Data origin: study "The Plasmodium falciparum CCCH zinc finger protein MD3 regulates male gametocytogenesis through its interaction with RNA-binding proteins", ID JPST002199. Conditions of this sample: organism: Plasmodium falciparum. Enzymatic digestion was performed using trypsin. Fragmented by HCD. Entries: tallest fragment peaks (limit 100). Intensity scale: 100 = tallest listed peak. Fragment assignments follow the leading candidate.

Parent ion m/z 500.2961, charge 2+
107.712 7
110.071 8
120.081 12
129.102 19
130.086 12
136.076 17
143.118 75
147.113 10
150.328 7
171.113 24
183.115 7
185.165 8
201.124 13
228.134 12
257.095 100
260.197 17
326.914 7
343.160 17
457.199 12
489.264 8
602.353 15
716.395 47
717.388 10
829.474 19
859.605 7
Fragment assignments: y1 +K (147.11), y2 +I (260.20), y4 +ND (489.26), y5 +L (602.35), y6 +N (716.40), y7 +L (829.47), b2 +GL (171.11), y1-H2O (129.10), y1-NH3 (130.09), a2 (143.12), int(LN) (228.13), int(LND) (343.16)
Best hit: GLLNLNDIK (confidence 99%)
Mods: none
Monoisotopic mass: 998.5760 Da
Explained intensity: 56%
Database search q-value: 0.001
Observed mass: 998.578 Da
Order taken from the database: G1-L2, N6-D7